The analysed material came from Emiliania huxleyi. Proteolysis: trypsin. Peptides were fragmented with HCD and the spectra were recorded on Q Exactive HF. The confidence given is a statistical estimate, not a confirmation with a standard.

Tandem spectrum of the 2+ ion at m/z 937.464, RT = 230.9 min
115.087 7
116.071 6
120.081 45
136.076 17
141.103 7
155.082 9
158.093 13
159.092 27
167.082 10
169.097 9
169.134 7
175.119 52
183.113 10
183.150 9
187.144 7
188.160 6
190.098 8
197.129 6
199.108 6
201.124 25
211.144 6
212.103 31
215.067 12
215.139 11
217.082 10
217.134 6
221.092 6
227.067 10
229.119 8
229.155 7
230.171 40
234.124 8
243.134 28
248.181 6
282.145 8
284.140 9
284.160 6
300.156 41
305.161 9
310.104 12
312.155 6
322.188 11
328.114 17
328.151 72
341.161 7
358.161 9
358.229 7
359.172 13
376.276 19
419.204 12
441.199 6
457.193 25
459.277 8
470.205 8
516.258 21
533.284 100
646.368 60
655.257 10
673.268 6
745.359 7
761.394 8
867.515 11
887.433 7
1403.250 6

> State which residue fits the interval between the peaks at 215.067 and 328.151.
The gap comes to 113.084. The residue that fits is leucine or isoleucine (L/I), residue mass 113.084.

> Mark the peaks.
175.119 is y1, 322.188 is y2, 533.284 is y4, 646.368 is y5, 761.394 is y6, 215.067 is b2, 328.151 is b3, 457.193 is b4, 673.268 is b6, 158.093 is y1-NH3, 305.161 is y2-NH3, 419.204 is y3-NH3, 516.258 is y4-NH3, 655.257 is b6-H2O, 300.156 is a3, 183.150 is int. LP-CO, 187.144 is int. TI-CO, 197.129 is int. TI-H2O, 201.124 is int. DL-CO, 211.144 is int. LP, 212.103 is int. PN, 215.139 is int. TI, 217.082 is int. DT, 229.119 is int. DL, 243.134 is int. LE, 358.161 is int. DLE, 359.172 is int. PNF, 120.081 is immonium F

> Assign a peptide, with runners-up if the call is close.
(+42.01)-GDLEDTIEVVDLPNFR
ID confidence: almost certain

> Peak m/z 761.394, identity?
m/z 761.394 is assigned as y6, that is, the last 6 residues (DLPNFR), charge 1+.

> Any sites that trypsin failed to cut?
Count: 0.

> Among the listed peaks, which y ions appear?
y1, y2, y4, y5 and y6.